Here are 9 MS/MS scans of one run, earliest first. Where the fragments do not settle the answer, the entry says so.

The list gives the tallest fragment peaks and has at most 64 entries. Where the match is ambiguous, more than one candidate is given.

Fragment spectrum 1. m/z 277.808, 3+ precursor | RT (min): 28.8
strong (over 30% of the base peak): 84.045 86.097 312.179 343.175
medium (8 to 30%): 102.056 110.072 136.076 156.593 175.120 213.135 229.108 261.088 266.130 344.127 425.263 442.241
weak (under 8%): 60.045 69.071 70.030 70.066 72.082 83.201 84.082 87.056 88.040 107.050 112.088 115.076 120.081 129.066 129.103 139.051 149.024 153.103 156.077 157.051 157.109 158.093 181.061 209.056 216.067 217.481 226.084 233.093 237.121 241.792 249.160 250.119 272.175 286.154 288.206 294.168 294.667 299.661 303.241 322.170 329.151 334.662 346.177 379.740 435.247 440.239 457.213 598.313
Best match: no reliable match

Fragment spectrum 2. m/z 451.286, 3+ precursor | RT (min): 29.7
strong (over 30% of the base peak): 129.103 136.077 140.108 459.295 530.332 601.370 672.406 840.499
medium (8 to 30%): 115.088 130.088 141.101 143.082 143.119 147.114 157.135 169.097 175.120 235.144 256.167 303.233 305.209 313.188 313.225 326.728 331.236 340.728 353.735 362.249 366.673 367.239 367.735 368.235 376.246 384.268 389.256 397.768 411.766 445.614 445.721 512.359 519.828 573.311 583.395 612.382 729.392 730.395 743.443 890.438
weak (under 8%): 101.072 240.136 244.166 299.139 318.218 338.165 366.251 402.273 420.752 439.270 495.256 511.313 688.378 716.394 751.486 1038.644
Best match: unidentified

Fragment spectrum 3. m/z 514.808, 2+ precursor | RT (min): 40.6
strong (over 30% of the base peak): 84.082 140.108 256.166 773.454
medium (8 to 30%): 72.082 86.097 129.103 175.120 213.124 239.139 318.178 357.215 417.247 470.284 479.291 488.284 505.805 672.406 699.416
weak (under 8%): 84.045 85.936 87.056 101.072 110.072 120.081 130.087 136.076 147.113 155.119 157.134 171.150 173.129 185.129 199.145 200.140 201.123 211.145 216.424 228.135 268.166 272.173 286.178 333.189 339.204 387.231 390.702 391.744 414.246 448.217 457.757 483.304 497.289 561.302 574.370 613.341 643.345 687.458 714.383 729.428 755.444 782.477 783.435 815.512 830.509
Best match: no confident match

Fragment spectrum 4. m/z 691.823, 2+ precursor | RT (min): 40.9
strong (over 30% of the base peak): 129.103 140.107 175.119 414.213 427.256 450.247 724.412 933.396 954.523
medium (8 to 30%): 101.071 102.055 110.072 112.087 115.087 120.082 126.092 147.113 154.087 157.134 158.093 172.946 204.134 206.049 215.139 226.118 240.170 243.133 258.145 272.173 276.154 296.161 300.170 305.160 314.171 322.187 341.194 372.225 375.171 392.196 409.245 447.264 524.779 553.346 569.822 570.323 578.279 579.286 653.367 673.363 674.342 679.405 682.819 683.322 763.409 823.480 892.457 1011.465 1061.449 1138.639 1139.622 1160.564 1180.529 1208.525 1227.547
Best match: no reliable match

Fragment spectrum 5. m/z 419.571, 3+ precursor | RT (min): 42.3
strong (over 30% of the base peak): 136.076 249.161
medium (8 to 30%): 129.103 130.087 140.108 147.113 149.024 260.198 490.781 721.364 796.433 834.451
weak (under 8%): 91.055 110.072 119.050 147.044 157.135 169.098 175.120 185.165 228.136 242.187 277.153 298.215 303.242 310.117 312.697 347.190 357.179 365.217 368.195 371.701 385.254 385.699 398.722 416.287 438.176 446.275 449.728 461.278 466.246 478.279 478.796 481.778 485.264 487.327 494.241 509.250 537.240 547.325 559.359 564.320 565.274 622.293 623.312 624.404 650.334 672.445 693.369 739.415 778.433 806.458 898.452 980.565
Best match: no confident match

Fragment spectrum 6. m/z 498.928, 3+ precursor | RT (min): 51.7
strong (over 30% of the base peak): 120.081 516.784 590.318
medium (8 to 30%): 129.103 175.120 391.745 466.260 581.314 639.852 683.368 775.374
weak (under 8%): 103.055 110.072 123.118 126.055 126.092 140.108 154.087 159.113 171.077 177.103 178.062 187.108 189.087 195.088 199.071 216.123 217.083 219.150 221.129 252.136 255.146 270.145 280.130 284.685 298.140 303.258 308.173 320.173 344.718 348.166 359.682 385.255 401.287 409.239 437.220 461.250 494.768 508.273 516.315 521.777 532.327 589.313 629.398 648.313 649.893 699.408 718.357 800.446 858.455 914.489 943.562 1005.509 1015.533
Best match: ESVFTNERFPLR
Confidence in the match: near certain, 99%
Also possible: none found
Fragment matches:
| m/z | ion |
|---|---|
| 175.12 | y1 |
| 385.26 | y3 |
| 532.33 | y4 |
| 344.72 | y5++ |
| 409.24 | y6++ |
| 466.26 | y7++ |
| 516.78 | y8++ |
| 590.32 | y9++ |
| 639.85 | y10++ |
| 683.37 | y11++ |
| 217.08 | b2 |
| 800.45 | y6-NH3 |
| 914.49 | y7-NH3 |
| 1015.53 | y8-NH3 |
| 508.27 | y8-NH3++ |
| 581.31 | y9-H2O++ |
| 199.07 | b2-H2O |
| 298.14 | b3-H2O |
| 189.09 | a2 |
| 159.11 | SV-CO internal |
| 187.11 | SV internal |
| 120.08 | immonium F |

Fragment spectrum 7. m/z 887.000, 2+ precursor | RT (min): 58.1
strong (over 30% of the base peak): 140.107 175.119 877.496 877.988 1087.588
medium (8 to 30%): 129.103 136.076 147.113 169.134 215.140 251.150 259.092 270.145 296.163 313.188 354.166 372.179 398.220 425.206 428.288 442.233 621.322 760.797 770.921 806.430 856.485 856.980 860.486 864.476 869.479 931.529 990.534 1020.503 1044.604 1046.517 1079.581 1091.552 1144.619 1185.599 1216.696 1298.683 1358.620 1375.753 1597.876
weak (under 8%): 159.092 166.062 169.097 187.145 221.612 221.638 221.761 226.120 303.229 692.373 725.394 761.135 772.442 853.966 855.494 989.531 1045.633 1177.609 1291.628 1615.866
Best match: none found

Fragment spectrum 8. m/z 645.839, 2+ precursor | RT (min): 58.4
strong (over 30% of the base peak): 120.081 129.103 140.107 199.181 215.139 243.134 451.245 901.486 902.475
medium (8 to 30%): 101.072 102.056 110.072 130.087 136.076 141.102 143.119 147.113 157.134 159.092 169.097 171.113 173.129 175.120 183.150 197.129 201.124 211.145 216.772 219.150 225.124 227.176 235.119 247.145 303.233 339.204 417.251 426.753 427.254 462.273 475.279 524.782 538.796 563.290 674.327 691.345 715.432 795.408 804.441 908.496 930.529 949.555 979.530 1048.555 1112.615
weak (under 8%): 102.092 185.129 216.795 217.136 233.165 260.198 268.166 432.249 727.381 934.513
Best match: ELFPIQMEGVK
Confidence in the match: very likely, 95%
Also possible: none found
Fragment matches:
| m/z | ion |
|---|---|
| 147.11 | y1 |
| 432.25 | y4 |
| 563.29 | y5 |
| 691.35 | y6 |
| 804.44 | y7 |
| 901.49 | y8 |
| 451.25 | y8++ |
| 1048.56 | y9 |
| 524.78 | y9++ |
| 243.13 | b2 |
| 129.10 | y1-H2O |
| 130.09 | y1-NH3 |
| 674.33 | y6-NH3 |
| 225.12 | b2-H2O |
| 102.06 | a1 |
| 215.14 | a2 |
| 339.20 | PIQ internal |
| 101.07 | immonium Q |
| 120.08 | immonium F |

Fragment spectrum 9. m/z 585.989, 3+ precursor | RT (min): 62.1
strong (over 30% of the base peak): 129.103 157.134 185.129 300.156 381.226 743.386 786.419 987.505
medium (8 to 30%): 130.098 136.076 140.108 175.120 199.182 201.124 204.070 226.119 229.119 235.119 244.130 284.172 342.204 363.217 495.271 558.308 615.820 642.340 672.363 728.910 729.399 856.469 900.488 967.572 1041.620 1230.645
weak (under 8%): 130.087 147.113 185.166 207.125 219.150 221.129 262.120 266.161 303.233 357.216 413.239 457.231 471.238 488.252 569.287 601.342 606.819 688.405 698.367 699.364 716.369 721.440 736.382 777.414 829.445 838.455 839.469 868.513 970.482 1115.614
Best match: ALDLLDKMLTFNPHK
Confidence in the match: near certain, 99%
Also possible: none found
Fragment matches:
| m/z | ion |
|---|---|
| 147.11 | y1 |
| 284.17 | y2 |
| 381.23 | y3 |
| 495.27 | y4 |
| 642.34 | y5 |
| 743.39 | y6 |
| 856.47 | y7 |
| 987.51 | y8 |
| 1115.61 | y9 |
| 558.31 | y9++ |
| 1230.65 | y10 |
| 615.82 | y10++ |
| 672.36 | y11++ |
| 728.91 | y12++ |
| 786.42 | y13++ |
| 185.13 | b2 |
| 300.16 | b3 |
| 413.24 | b4 |
| 900.49 | b8 |
| 129.10 | y1-H2O |
| 130.09 | y1-NH3 |
| 266.16 | y2-H2O |
| 363.22 | y3-H2O |
| 838.46 | y7-H2O |
| 970.48 | y8-NH3 |
| 606.82 | y10-H2O++ |
| 777.41 | y13-H2O++ |
| 157.13 | a2 |
| 201.12 | LD-CO internal |
| 207.13 | PH-CO internal |
| 229.12 | LD internal |
| 235.12 | PH internal |
| 244.13 | DK internal |
| 262.12 | FN internal |
| 342.20 | LDL internal |
| 357.22 | LDK internal |
| 457.23 | DLLD internal |
| 488.25 | LDKM internal |

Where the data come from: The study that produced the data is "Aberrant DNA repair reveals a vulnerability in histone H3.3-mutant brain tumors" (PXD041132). The sample is from Homo sapiens. The sample: strain: U2OS; material: cells (histone gel bands from total extract). enzyme=trypsin. Fragmentation was carried out by HCD, with Q Exactive HF as the instrument.